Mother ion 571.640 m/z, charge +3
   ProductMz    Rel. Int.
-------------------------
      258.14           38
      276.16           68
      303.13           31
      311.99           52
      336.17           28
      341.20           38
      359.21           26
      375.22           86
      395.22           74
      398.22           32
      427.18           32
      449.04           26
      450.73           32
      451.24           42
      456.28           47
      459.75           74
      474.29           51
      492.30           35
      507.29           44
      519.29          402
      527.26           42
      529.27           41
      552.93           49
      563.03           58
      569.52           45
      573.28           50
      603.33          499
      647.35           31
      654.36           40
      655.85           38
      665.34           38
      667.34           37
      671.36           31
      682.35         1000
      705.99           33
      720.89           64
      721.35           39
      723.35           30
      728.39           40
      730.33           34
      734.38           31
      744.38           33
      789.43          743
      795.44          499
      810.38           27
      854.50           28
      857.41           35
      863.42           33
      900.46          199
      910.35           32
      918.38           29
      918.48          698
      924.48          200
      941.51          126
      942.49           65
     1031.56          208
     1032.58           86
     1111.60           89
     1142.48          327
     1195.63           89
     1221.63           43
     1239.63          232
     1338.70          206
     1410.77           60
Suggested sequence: KFSGVYLEK(+58.01)EVVEK
How sure: moderate
Observed mass: 1711.898 Da
Peak labels: y2-H2O = 258.14; y2 = 276.16; y3 = 375.22; y6++ = 395.22; b7++ = 398.22; y7-H2O++ = 450.73; y7-NH3++ = 451.24; y4-H2O = 456.28; y7++ = 459.75; y4 = 474.29; y8-H2O++ = 507.29; b5 = 519.29; y5 = 603.33; y10++ = 647.35; a6 = 654.36; y11-NH3++ = 667.34; b6 = 682.35; y6 = 789.43; b7 = 795.44; y7-H2O = 900.46; y7 = 918.48; b8 = 924.48; y8 = 1031.56; b10-H2O = 1221.63; b10 = 1239.63; b11 = 1338.70

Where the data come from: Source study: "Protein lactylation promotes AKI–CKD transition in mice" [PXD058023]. The origin of the sample is Mus musculus. Protease used: trypsin. MS instrument: timsTOF Pro. Where isotope peaks gave a fragment's charge, it was converted to its singly charged m/z.